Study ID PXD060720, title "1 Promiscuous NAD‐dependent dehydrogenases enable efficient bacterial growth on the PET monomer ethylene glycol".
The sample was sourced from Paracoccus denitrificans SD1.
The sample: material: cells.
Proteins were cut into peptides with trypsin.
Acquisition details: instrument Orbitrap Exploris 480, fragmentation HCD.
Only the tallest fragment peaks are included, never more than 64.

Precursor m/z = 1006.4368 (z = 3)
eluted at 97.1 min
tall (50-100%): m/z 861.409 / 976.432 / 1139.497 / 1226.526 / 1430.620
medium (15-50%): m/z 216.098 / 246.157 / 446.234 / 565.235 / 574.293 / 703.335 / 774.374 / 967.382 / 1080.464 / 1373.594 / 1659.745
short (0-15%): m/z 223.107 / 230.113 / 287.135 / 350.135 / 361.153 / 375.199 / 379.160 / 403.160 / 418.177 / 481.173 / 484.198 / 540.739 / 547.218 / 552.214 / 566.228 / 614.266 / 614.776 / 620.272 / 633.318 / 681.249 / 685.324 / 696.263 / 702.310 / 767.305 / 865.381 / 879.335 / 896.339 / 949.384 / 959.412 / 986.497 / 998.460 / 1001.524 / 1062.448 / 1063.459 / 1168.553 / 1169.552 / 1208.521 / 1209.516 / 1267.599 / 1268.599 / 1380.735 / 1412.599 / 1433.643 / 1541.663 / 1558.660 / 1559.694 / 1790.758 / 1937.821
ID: SQYGEMAEALFMTQGFSYDSAEQAEAR (firm)
Calculated monoisotopic mass: 3016.2855 Da; Precursor mass error: +1.0 ppm; Intensity explained: 86%; Bonds covered: 22 of 26; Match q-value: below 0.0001; From protein: O-succinylhomoserine sulfhydrylase (metZ, A1BA18); Location: 28-54; Protein's organism: Paracoccus denitrificans; Observed mass: 3016.289 Da; Order not shown by the fragments: S1-Q2, G4-M6, A26-R27
Peak labels: [(246.157, "y2"), (375.199, "y3"), (446.234, "y4"), (574.293, "y5"), (703.335, "y6"), (774.374, "y7"), (861.409, "y8"), (976.432, "y9"), (1139.497, "y10"), (1226.526, "y11"), (1373.594, "y12"), (1430.620, "y13"), (1558.660, "y14"), (1659.745, "y15"), (1790.758, "y16"), (1937.821, "y17"), (216.098, "b2"), (379.160, "b3"), (696.263, "b6"), (767.305, "b7"), (896.339, "b8"), (967.382, "b9"), (1080.464, "b10"), (685.324, "y6-18"), (959.412, "y9-17"), (1208.521, "y11-18"), (1412.599, "y13-18"), (1541.663, "y14-17"), (361.153, "b3-18"), (418.177, "b4-18"), (547.218, "b5-18"), (949.384, "b9-18"), (1062.448, "b10-18"), (1209.516, "b11-18"), (230.113, "internal-TQ"), (287.135, "internal-TQG"), (350.135, "internal-YGE"), (481.173, "internal-YGEM"), (1063.459, "b10-18 isotope")]